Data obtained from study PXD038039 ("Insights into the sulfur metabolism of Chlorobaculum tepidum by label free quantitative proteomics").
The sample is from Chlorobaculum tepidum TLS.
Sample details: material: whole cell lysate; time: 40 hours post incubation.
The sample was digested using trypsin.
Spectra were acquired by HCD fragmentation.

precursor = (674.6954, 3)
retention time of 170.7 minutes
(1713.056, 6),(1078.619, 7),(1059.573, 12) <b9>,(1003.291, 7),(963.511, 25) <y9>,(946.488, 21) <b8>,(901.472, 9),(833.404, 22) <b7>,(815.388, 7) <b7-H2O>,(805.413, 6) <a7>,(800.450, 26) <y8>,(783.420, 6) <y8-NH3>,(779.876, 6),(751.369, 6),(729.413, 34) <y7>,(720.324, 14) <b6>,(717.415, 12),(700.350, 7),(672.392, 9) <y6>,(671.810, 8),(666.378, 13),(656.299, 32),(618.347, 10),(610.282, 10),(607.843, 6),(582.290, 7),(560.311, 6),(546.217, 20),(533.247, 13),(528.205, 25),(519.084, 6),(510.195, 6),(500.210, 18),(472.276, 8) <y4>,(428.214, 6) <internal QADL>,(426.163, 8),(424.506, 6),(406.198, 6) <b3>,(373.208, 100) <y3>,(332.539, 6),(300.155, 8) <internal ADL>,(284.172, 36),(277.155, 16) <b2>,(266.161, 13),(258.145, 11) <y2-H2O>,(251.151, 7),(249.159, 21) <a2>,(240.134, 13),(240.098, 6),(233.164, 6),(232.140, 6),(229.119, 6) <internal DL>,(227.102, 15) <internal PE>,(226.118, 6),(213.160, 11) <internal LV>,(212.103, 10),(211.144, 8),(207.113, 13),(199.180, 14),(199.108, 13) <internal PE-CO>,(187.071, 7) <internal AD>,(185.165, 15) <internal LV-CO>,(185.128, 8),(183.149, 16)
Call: YLEQADLILYAGSLVPEK
Posterior probability: 99%
Modifications: none
Precursor error: -3.8 ppm
Intensity explained: 51%
Bonds covered: 11 of 17
Protein match: Precorrin-4 C11-methyltransferase/cobalamin biosynthesis protein (cbiGF, Q8KFE2)
Residues: 395-412
Taxon: Chlorobaculum tepidum
Measured neutral mass: 2021.064 Da